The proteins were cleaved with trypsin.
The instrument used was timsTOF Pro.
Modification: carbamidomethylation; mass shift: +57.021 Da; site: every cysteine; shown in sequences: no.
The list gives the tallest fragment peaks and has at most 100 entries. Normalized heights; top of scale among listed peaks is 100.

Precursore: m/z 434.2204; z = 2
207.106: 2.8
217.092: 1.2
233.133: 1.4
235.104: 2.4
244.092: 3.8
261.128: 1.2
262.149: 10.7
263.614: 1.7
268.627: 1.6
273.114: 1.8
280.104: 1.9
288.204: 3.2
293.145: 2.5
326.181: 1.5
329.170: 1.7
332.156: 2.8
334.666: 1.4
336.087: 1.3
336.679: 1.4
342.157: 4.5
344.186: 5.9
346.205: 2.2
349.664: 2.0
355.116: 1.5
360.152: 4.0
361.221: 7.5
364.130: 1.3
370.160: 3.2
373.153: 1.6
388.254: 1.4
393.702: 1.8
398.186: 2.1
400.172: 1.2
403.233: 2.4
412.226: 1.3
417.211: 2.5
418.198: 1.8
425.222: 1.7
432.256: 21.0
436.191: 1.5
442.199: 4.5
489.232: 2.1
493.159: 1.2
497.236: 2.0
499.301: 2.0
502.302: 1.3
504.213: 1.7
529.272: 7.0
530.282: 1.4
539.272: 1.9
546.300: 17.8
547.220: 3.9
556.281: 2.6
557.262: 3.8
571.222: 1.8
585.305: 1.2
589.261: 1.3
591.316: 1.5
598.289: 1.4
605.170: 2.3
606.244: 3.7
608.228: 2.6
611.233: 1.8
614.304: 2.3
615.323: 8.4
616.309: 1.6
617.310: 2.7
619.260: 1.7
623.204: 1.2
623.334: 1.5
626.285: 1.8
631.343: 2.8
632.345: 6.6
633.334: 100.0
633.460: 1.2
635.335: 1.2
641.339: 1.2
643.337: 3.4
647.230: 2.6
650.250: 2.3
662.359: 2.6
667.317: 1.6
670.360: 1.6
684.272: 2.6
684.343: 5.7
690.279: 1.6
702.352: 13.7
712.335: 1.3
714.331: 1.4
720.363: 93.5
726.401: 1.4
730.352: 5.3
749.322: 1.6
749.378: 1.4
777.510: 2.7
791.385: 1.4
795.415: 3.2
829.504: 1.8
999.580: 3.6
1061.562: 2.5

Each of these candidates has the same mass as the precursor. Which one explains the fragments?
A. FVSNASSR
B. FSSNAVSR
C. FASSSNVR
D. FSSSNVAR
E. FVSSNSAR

The peptide is FSSNAVSR (B). Matched b and y ions per candidate: 2 for A, 8 for B, 1 for C, 4 for D and 1 for E.

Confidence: 99%
Ions assigned: [(235.104, "b2"), (262.149, "y2"), (344.186, "y3-NH3"), (360.152, "internal-SSNA"), (361.221, "y3"), (425.222, "parent-H2O²⁺"), (432.256, "y4"), (436.191, "b4"), (529.272, "y5-NH3"), (546.300, "y5"), (589.261, "b6-NH3"), (615.323, "y6-H2O"), (616.309, "y6-NH3"), (633.334, "y6"), (702.352, "y7-H2O"), (720.363, "y7")]